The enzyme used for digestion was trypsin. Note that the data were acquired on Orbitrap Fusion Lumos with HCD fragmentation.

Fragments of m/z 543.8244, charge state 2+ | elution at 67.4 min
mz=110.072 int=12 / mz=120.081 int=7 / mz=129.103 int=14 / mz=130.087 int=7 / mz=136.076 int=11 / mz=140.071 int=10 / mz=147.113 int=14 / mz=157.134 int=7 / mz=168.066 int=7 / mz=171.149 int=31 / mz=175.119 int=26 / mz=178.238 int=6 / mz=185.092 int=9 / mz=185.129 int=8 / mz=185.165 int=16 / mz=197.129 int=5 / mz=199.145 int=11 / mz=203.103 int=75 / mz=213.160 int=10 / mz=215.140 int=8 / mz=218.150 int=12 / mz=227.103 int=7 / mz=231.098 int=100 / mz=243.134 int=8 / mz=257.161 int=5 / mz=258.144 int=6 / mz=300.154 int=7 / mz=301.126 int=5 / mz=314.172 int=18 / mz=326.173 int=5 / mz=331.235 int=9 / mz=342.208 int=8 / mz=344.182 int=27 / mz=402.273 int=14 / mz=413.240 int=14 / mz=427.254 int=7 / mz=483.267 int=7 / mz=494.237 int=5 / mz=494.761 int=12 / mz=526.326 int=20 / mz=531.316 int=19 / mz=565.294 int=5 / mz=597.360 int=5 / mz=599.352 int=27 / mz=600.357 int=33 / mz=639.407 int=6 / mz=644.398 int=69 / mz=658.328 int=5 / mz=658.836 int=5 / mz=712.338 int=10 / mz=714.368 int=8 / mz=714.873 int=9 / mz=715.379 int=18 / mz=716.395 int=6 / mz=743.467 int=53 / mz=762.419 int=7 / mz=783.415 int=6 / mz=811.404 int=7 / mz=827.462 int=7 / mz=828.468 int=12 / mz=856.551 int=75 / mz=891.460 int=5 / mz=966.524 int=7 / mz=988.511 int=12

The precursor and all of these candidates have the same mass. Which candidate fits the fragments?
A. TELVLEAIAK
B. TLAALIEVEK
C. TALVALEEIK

A
b and y ion matches: 10 for A, 2 for B and 2 for C.

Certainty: almost certain, 99%
Fragment matches:
129.103  y1-H2O
130.087  y1-NH3
147.113  y1
157.134  int AI-CO
185.129  int AI
185.165  int LV-CO
203.103  a2
213.160  int LV
215.140  int EL-CO
218.150  y2
231.098  b2
243.134  int EL
314.172  int LEA
326.173  b3-H2O
331.235  y3
344.182  b3
402.273  y4
413.240  int VLEA
427.254  int LEAI
531.316  y5
644.398  y6
743.467  y7
856.551  y8